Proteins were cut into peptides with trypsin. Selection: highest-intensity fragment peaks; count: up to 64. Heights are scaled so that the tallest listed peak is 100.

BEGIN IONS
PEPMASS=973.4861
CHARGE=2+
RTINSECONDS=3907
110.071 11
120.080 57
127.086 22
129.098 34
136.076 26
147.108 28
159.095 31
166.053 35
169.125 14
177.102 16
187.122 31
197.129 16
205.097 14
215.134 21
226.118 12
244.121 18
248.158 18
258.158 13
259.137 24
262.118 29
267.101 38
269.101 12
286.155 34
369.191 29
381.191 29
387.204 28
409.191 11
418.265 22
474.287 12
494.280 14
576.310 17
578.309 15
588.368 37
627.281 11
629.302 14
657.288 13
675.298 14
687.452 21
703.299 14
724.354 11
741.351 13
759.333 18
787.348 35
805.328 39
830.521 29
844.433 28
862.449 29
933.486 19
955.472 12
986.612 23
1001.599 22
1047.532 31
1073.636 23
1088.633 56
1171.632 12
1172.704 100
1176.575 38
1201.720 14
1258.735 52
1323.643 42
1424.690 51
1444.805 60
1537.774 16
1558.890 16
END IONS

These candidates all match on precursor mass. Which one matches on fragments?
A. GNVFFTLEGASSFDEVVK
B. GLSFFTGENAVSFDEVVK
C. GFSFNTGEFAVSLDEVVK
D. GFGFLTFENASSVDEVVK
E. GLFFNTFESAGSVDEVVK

Final answer: D, GFGFLTFENASSVDEVVK.

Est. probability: 0.90
Identified fragments:
- 120.080: imm F
- 177.102: a2
- 205.097: b2
- 262.118: b3
- 381.191: a4
- 409.191: b4
- 474.287: y4
- 844.433: y8-H2O
- 862.449: y8
- 933.486: y9
- 1047.532: y10
- 1176.575: y11
- 1323.643: y12
- 1424.690: y13
- 1537.774: y14
Probably co-isolated: VWTLGEGLSSQVVGLAVTK (2+), giving y2 248.158, b2 286.155, b3 387.204, y4 418.265, y6 588.368, y10 1001.599, y11 1088.633, y12 1201.720, y13 1258.735, y15 1444.805